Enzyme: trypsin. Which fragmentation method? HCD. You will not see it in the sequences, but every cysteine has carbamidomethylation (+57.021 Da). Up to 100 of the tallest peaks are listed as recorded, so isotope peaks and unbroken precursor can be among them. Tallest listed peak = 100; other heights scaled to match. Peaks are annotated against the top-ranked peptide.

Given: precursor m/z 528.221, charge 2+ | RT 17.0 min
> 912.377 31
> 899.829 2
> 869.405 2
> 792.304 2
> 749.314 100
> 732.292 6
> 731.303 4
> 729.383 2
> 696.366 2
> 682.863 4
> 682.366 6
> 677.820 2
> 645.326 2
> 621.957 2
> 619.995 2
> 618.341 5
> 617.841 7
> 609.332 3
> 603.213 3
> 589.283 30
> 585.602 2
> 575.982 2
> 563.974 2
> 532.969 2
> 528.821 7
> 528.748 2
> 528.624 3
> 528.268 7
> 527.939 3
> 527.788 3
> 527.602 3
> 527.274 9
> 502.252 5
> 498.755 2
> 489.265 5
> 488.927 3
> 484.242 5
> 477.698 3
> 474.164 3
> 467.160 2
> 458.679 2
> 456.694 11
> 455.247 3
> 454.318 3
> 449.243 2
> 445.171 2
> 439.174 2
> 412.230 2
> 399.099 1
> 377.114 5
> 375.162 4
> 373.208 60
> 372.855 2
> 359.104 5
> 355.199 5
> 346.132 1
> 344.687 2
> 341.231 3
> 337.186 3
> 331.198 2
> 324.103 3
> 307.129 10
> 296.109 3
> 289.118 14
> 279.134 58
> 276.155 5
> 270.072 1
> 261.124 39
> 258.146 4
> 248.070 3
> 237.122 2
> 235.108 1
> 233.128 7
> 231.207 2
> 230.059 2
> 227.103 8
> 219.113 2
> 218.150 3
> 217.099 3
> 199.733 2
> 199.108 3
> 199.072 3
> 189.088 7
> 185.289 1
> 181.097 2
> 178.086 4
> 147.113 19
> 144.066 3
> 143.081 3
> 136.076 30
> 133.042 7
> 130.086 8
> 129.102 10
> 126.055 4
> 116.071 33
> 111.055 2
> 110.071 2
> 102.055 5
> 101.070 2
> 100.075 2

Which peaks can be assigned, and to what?
749.314: y6, 373.208: y3, 279.134: a2, 116.071: a1, 912.377: y7, 136.076: imm Y, 589.283: y5, 147.113: y1, 289.118: b2-H2O, 456.694: y7++, 129.102: y1-H2O, 307.129: b2, 130.086: y1-NH3, 227.103: internal EP, 133.042: imm C(cam), 732.292: y6-NH3, 484.242: y4-H2O, 102.055: imm E, 355.199: y3-H2O, 502.252: y4, 377.114: internal CSE, 359.104: internal CSE-H2O, 276.155: y2, 375.162: y6++, 731.303: y6-H2O, 258.146: y2-H2O, 144.066: b1, 248.070: internal CS, 199.108: internal EP-CO, 324.103: internal YC, 474.164: internal CSEP, 296.109: internal YC-CO, 467.160: b3, 230.059: internal CS-H2O

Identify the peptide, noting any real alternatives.
(ac)-TYCSEPEK 0.99